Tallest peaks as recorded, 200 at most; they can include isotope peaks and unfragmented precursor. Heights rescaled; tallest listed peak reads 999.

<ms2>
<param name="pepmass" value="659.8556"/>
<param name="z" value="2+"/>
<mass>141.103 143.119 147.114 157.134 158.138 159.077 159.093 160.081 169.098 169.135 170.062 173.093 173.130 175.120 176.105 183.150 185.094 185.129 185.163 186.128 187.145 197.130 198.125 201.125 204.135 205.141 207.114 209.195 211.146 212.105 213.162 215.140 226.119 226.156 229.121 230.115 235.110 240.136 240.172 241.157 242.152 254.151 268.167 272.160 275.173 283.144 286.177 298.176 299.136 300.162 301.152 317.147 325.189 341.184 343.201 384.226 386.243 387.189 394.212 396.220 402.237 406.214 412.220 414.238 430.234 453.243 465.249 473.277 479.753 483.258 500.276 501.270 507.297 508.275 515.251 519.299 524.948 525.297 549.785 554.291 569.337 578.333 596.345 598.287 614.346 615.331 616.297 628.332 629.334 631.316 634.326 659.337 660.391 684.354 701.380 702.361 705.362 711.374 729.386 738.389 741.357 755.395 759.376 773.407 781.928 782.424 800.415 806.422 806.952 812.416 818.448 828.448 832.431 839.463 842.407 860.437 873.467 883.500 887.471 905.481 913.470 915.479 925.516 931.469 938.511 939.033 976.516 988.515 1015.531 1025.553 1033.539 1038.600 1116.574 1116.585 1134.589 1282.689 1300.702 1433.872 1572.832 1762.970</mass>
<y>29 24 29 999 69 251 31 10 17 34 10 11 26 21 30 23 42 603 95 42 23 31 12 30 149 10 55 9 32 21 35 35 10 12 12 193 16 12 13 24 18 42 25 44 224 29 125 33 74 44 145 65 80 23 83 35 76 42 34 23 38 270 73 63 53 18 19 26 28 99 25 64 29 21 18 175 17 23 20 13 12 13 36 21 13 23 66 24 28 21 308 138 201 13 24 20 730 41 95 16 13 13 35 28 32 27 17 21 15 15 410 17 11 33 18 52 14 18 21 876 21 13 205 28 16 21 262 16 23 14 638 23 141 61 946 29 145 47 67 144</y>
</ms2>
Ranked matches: {"AITGASLADIMAK(+57.02)": "75%"}
Measured neutral mass: 1317.697 Da
Peak labels: 204.135 -> y1, 275.173 -> y2, 406.214 -> y3, 519.299 -> y4, 634.326 -> y5, 705.362 -> y6, 818.448 -> y7, 905.481 -> y8, 453.243 -> y8++, 976.516 -> y9, 1033.539 -> y10, 1134.589 -> y11, 185.129 -> b2, 286.177 -> b3, 343.201 -> b4, 414.238 -> b5, 501.270 -> b6, 800.415 -> b9, 887.471 -> y8-H2O, 479.753 -> y9-H2O++, 1015.531 -> y10-H2O, 1116.574 -> y11-H2O, 615.331 -> y12-H2O++, 268.167 -> b3-H2O, 325.189 -> b4-H2O, 483.258 -> b6-H2O, 596.345 -> b7-H2O, 157.134 -> a2, 386.243 -> a5, 473.277 -> a6, 159.077 -> int. TG, 173.130 -> int. SL-CO, 187.145 -> int. IT-CO, 197.130 -> int. IT-H2O, 201.125 -> int. SL, 212.105 -> int. TGA-H2O, 215.140 -> int. IT, 229.121 -> int. DI, 230.115 -> int. TGA, 254.151 -> int. ITG-H2O, 272.160 -> int. ITG, 317.147 -> int. TGAS, 387.189 -> int. SLAD, 158.138 -> a2 13C, 160.081 -> int. TG 13C, 205.141 -> y1 13C

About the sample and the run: The sample was obtained from Homo sapiens. The peptides result from digestion with trypsin. Recorded on Orbitrap Exploris 480. Peaks come from MaxQuant's processed lists, in which most multiply charged fragments are given as 1+.